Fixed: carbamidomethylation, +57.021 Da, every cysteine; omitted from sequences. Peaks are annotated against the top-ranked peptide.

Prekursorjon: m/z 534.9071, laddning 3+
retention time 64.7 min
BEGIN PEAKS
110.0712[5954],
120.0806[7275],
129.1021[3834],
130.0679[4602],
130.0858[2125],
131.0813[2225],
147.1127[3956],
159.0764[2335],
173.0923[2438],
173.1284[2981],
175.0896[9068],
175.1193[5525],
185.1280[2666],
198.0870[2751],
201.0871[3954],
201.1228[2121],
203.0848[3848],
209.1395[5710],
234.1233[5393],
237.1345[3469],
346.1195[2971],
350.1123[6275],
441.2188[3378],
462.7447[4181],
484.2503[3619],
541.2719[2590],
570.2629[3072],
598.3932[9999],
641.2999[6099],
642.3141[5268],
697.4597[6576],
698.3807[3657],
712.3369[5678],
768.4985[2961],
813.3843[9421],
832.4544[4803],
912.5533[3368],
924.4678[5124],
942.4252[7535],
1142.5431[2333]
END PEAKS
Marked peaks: 175.12 y1, 441.22 y3, 570.26 y4, 641.30 y5, 712.34 y6, 813.38 y7, 942.43 y8, 1142.54 y10, 203.08 b2, 175.09 a2, 110.07 immonium H
Best hit: MAEESLETAAEHER, probability 99%
Modifications: none; Elemental formula: C64H103N19O27S; Calculated monoisotopic mass: 1601.6992 Da; Mass error: +0.2 ppm; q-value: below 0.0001; From protein: Exocyst complex component 6B (Exoc6b, A6H5Z3); Protein positions: 6-19; Organism: Mus musculus; Measured neutral mass: 1601.699 Da; Order not fixed by the main ion series: M1-A2, S5-L6, H12-E13
Probably mixed in: GTGSAVGPVVVK, charge 2, m/z 535.81; its peaks: 147.11 y1, 159.08 b2, 598.39 y6, 697.46 y7, 768.50 y8, 912.55 y10

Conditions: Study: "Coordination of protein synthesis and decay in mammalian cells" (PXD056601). Sample species: Mus musculus. Protease used: trypsin. Recorded with HCD fragmentation (instrument: Orbitrap Exploris 480).